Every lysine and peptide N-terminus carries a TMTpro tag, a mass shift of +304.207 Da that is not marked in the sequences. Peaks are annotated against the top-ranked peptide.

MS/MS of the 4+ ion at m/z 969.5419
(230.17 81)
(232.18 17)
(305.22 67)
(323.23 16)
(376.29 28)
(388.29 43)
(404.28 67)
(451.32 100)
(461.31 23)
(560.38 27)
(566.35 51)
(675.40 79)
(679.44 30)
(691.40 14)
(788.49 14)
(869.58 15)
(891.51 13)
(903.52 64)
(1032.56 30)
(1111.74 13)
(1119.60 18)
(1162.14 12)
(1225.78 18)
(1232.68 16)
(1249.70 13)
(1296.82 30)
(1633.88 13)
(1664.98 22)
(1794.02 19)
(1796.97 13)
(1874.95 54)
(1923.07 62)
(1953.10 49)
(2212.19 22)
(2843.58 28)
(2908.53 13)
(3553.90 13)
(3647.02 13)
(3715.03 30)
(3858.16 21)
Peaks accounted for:
mz,ion
451.32,y_1
675.40,b_4
305.22,intact tag
404.28,b_1
903.52,b_6
1923.07,b_12
566.35,y_2
1953.10,y_12
1296.82,y_6
1032.56,b_7
679.44,y_3
376.29,a_1
560.38,b_3
461.31,b_2
1664.98,b_10
1794.02,b_11
1225.78,y_5
1119.60,b_8
1232.68,b_9
788.49,b_5
691.40,int KEE
1111.74,y_4
Putative peptide: VGVDLDESLKEEPSSQQEANKLDK
Est. probability: 0.99
Modifications: only the fixed ones
Elemental formula: C143[13C]28H284N34[15N]8O57
Theoretical neutral mass: 3874.1318 Da
Explained intensity: 66%
Bond coverage: 18 of 23
Protein match: Sodium/hydrogen exchanger 9 (Slc9a9, Q8BZ00)

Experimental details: The biological material was derived from Mus musculus. Experimental condition: strain: C57BL/6J; genotype: wild type; mixed in run: ages 6, 15, 24 and 30 months. Protease: trypsin. Acquisition was done on Orbitrap Fusion Lumos.